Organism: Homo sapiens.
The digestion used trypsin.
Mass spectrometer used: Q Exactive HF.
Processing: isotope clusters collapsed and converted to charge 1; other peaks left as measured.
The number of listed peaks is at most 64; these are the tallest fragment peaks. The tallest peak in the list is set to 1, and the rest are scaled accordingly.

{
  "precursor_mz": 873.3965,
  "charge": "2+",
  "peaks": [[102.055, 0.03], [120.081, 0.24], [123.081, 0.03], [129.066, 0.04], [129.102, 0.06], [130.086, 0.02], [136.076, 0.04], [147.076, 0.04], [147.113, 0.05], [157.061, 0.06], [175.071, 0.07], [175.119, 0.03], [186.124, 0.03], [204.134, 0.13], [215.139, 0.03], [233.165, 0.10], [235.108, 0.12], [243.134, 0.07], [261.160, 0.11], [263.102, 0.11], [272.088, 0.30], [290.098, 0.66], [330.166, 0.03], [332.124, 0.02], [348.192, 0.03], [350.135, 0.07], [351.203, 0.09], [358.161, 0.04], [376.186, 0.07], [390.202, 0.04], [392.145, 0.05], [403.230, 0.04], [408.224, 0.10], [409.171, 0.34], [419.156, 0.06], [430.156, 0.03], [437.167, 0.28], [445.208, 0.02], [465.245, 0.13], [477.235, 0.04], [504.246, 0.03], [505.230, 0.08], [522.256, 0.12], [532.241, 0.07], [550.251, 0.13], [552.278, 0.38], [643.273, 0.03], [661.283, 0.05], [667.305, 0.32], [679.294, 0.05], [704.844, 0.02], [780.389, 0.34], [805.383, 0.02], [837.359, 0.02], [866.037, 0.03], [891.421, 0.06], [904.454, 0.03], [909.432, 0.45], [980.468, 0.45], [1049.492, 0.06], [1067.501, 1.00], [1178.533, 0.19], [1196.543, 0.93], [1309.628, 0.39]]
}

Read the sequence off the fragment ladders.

The precursor at m/z 873.3965 with charge 2+ has a neutral mass of 1744.778 Da.

y series from the C-terminal end, starting value H2O + H+ (19.018):
y1 147.113: +128.095 = K
y2 204.134: +57.021 = G
y3 351.203: +147.069 = F
y4 408.224: +57.021 = G
y5 465.245: +57.021 = G
y6 552.278: +87.033 = S
y7 667.305: +115.027 = D
y8 780.389: +113.084 = L/I
y9 909.432: +129.043 = E
y10 980.468: +71.036 = A
y11 1067.501: +87.033 = S
y12 1196.543: +129.042 = E
y13 1309.628: +113.085 = L/I
What is left from the last y ion to MH+: 436.16 = a stretch of undetermined residues

b-ion ladder, read starting at the N-terminus, from a single proton (1.007):
b2 175.071: +174.064 = maybe S + S
b3 290.098: +115.027 = D
b4 437.167: +147.069 = F
b5 550.251: +113.084 = L/I
b6 679.294: +129.043 = E
b8 837.359: +158.065 = maybe A + S, or G + T; order not shown

Together the steps give (174.064 Da)DFLESAELDSGGFGK, with each open stretch written as its mass. L stands for leucine or isoleucine, which have the same mass.

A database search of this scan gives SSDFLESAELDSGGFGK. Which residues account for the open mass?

SS weighs 174.064, for the gap of 174.064.
Whole peptide: calculated 1744.779 Da, measured 1744.778.

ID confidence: near certain
Marked peaks:
- 102.055: Imm-E
- 120.081: Imm-F
- 129.102: y1-H2O
- 130.086: y1-NH3
- 147.076: a2
- 147.113: y1
- 157.061: b2-H2O
- 175.071: b2
- 186.124: y2-H2O
- 204.134: y2
- 215.139: internal LE-CO
- 233.165: internal FL-CO
- 235.108: internal DF-CO
- 243.134: internal LE
- 261.160: internal FL
- 263.102: internal DF
- 272.088: b3-H2O
- 290.098: b3
- 330.166: internal LES
- 332.124: internal SDF-H2O
- 350.135: internal SDF
- 351.203: y3
- 358.161: internal ELD
- 376.186: internal DFL
- 390.202: internal FLE
- 408.224: y4
- 409.171: a4
- 419.156: b4-H2O
- 437.167: b4
- 465.245: y5
- 477.235: internal FLES
- 505.230: internal DFLE
- 522.256: a5
- 532.241: b5-H2O
- 550.251: b5
- 552.278: y6
- 661.283: b6-H2O
- 667.305: y7
- 679.294: b6
- 780.389: y8
- 837.359: b8
- 891.421: y9-H2O
- 909.432: y9
- 980.468: y10
- 1049.492: y11-H2O
- 1067.501: y11
- 1178.533: y12-H2O
- 1196.543: y12
- 1309.628: y13